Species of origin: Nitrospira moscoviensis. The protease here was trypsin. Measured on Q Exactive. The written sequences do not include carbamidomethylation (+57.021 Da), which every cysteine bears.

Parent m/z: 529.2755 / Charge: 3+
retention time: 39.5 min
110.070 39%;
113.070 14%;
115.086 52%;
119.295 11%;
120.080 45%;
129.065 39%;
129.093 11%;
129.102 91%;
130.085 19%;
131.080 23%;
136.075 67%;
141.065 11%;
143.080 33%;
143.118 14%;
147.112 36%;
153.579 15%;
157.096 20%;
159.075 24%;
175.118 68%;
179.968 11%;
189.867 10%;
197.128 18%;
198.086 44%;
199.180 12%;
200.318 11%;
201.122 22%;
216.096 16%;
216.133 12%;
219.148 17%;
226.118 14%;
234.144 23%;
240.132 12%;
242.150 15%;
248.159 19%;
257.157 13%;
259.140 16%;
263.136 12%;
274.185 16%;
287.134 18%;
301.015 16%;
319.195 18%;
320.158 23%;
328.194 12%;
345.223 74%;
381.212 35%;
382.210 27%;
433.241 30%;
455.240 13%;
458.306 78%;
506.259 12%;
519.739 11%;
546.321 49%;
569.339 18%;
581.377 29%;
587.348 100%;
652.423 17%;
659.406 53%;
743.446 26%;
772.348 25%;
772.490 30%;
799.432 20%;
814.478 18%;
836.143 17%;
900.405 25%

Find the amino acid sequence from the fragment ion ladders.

The precursor at m/z 529.2755 with charge 3+ has a neutral mass of 1584.805 Da.

We read the y series from the C-terminus, starting from water plus a proton (19.018):
y1 175.118: +156.100 = R
y2 274.185: +99.067 = V
y3 345.223: +71.038 = A
y4 458.306: +113.083 = L/I
y5 587.348: +129.042 = E
y? 743.446: +156.098 = possibly R, or G + V (order not shown)
y? 814.478: +71.032 = A
The gap from the last y ion to the whole peptide (MH+) is 771.33, which corresponds to an open gap

Reading from the N-terminal end, the b series starts at a proton (1.007):
b2 143.080: +142.073 = maybe A + A
b? 772.348: +629.268 = an open gap
b? 900.405: +128.057 = possibly Q, or A + G (order not shown)

The complement of y 743.446 lies 57.03 from b 900.405: G
The complement of y 587.348 lies 99.07 from b 900.405: V

What the steps support is [gap 142.073][gap 629.268]AGVELAVR; they leave the rest open. L = Leu or Ile.

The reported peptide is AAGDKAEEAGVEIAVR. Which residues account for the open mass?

142.073 Da is AA, whose residues add up to 142.074.
629.268 Da is GDKAEE, whose residues add up to 629.266.
Peptide mass: 1584.811 Da (calculated).

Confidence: 99%
Assigned peaks: a2 115.09, b2 143.08, y1 175.12, y2-NH3 257.16, y2 274.19, y3-NH3 328.19, y3 345.22, y4 458.31, y5-H2O 569.34, y5 587.35, y7 743.45, b8 772.35, y8 814.48, b10 900.41
Probably co-isolated: GTGALLLNATK, 2+, precursor 529.81. Ions: y1 147.11, b2 159.08, b3 216.10, y2 248.16, b4 287.13, y3 319.20, y4 433.24, y5 546.32, y6 659.41, y7 772.49